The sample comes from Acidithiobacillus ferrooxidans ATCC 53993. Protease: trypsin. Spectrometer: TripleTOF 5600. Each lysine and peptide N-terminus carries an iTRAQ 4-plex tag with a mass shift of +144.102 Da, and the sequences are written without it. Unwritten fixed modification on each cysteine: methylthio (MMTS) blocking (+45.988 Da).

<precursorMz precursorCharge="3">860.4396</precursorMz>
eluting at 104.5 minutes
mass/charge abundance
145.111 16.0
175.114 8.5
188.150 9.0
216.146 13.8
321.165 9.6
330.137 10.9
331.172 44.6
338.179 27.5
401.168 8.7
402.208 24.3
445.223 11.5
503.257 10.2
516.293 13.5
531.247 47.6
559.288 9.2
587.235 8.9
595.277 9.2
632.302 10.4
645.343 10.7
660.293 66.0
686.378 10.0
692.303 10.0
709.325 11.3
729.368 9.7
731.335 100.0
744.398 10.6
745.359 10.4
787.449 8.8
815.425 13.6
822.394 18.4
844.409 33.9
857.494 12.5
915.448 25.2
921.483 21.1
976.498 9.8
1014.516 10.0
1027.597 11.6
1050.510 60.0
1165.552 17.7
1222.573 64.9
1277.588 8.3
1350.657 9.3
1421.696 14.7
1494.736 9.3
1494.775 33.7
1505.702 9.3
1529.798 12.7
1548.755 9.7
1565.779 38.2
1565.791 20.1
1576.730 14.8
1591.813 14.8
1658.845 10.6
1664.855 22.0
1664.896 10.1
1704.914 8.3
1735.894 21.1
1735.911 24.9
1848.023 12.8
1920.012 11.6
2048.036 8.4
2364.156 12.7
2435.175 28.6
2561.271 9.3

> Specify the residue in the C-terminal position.
Arginine, symbol R.

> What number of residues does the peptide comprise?
Number of residues: 21.

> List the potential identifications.
ADAEEAIAVAKGDEVLNQEYR
Probability: 0.99
Runners-up: none in contention

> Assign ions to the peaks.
[(188.150, "a1"), (216.146, "b1"), (331.172, "b2"), (338.179, "y2"), (401.168, "int. AEEA"), (402.208, "b3"), (503.257, "a4"), (531.247, "b4"), (595.277, "y4"), (632.302, "a5"), (660.293, "b5"), (692.303, "y5-17"), (709.325, "y5"), (731.335, "b6"), (844.409, "b7"), (915.448, "b8"), (921.483, "y7"), (1014.516, "b9"), (1050.510, "y8"), (1165.552, "y9"), (1222.573, "y10"), (1494.775, "y11"), (1529.798, "b13"), (1548.755, "y12-17"), (1565.791, "y12"), (1658.845, "b14"), (1664.855, "y13"), (1735.911, "y14"), (1920.012, "y16"), (2364.156, "y20")]